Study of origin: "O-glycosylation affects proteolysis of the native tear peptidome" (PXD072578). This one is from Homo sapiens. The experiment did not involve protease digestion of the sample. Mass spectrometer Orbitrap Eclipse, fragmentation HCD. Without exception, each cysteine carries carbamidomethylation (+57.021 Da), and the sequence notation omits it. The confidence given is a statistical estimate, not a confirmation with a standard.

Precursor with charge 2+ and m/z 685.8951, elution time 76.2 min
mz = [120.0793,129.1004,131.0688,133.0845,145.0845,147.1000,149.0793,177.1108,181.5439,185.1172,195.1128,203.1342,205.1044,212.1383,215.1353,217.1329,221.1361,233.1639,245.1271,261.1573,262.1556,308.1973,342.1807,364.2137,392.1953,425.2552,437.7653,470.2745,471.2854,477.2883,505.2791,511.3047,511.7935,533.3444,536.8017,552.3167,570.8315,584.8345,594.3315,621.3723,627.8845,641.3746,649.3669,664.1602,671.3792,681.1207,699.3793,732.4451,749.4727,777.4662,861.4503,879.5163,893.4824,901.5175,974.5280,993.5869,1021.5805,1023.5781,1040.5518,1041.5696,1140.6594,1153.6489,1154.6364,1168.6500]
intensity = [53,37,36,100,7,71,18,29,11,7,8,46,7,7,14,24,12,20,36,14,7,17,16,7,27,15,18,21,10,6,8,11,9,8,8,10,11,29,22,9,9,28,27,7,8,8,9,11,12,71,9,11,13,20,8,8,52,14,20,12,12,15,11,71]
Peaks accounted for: 120.0793 immonium F | 308.1973 PPI internal | 342.1807 PPF internal | 392.1953 PFF internal | 437.7653 b8++ | 470.2745 b4 | 505.2791 IPFF internal | 511.3047 b9++ | 552.3167 PFPPI internal | 584.8345 b10++ | 594.3315 y5 | 641.3746 b11++ | 649.3669 PPFPPI internal | 749.4727 a7 | 777.4662 b7 | 901.5175 y8 | 993.5869 a9 | 1021.5805 b9 | 1140.6594 a10 | 1168.6500 b10
Matches: {"KPPFPPIPFFLA": "confident, 99%"}
Modifications: none | Precursor error: -3.0 ppm | Explained intensity: 41% | Source protein: Opiorphin prepropeptide (OPRPN, Q99935) | Protein positions: 121-132 | Organism: Homo sapiens | Precursor neutral mass: 1369.776 Da | Order taken from the database: K1-F4, P5-I7